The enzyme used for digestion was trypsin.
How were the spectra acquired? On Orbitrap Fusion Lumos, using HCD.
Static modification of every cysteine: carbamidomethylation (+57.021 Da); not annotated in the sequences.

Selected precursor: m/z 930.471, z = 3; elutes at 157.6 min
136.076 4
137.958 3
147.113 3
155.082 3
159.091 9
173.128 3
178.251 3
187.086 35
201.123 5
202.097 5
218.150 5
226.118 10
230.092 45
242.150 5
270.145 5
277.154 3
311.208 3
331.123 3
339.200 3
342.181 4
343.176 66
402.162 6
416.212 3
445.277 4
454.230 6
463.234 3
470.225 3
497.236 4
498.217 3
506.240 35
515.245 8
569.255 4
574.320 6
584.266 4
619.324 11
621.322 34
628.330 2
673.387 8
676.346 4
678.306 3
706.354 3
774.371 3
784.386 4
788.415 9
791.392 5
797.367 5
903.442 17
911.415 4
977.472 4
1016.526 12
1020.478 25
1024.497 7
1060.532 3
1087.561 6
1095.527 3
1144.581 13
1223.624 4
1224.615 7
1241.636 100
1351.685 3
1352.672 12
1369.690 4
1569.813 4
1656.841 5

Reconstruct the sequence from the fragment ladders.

Precursor (3+) at m/z 930.471: neutral mass 2788.391 Da.

y series, C-terminal end first, starting from the mass of water plus a proton (19.018):
y1 147.113: +128.095 = K
y2 218.150: +71.037 = A
y4 445.277: +227.127 = maybe A + R, or L/I + N, or Q + V; order not shown
y5 574.320: +129.043 = E
y6 673.387: +99.067 = V
y7 788.415: +115.028 = D
y8 903.442: +115.027 = D
y9 1016.526: +113.084 = L/I
y10 1087.561: +71.035 = A
y11 1144.581: +57.020 = G
y12 1241.636: +97.055 = P
y13 1369.690: +128.054 = Q
y15 1569.813: +200.123 = maybe L/I + S, or T + V; order not shown
y16 1656.841: +87.028 = S
Step from the last y ion to MH+: 1132.56 = a gap that this step does not resolve

We read the b series from the N-terminus, starting from a proton (1.007):
b ion 230.092: +229.085 = maybe D + N; order not shown
b ion 343.176: +113.084 = L/I
b ion 506.240: +163.064 = Y
b ion 619.324: +113.084 = L/I
b ion 706.354: +87.030 = S
b ion 1020.478: +314.124 = maybe Q + W; order not shown

From b 1020.478, y 1656.841 and the neutral mass: 113.09 = L/I

These steps get as far as [229.085 Da]LYLS[314.124 Da]LS[200.123 Da]QPGALDDVE[227.127 Da]AK, leaving the gaps open. L is written for L/I.

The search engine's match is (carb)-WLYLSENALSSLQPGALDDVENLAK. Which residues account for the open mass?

(carb)-W weighs 229.085, for the gap of 229.085.
ENA weighs 314.123, for the gap of 314.124.
SL weighs 200.116, for the gap of 200.123.
NL weighs 227.127, for the gap of 227.127.
Whole peptide: calculated 2788.392 Da, measured 2788.391.

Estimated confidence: probable
Fragment assignments: 147.113 = y(1), 218.150 = y(2), 445.277 = y(4), 574.320 = y(5), 673.387 = y(6), 788.415 = y(7), 903.442 = y(8), 1016.526 = y(9), 1087.561 = y(10), 1144.581 = y(11), 1241.636 = y(12), 621.322 = y(12)^2+, 1369.690 = y(13), 1569.813 = y(15), 1656.841 = y(16), 230.092 = b(1), 343.176 = b(2), 506.240 = b(3), 619.324 = b(4), 706.354 = b(5), 1020.478 = b(8), 201.123 = y(2)-NH3, 1223.624 = y(12)-H2O, 1224.615 = y(12)-NH3, 1351.685 = y(13)-H2O, 1352.672 = y(13)-NH3, 676.346 = y(13)-H2O^2+, 202.097 = a(1), 155.082 = int(PG), 226.118 = int(QP), 242.150 = int(LQ), 277.154 = int(LY), 331.123 = int(SEN), 339.200 = int(LQP), 402.162 = int(SENA), 416.212 = int(SSLQ), 454.230 = int(PGALD), 569.255 = int(PGALDD), 136.076 = immonium Y, 159.091 = immonium W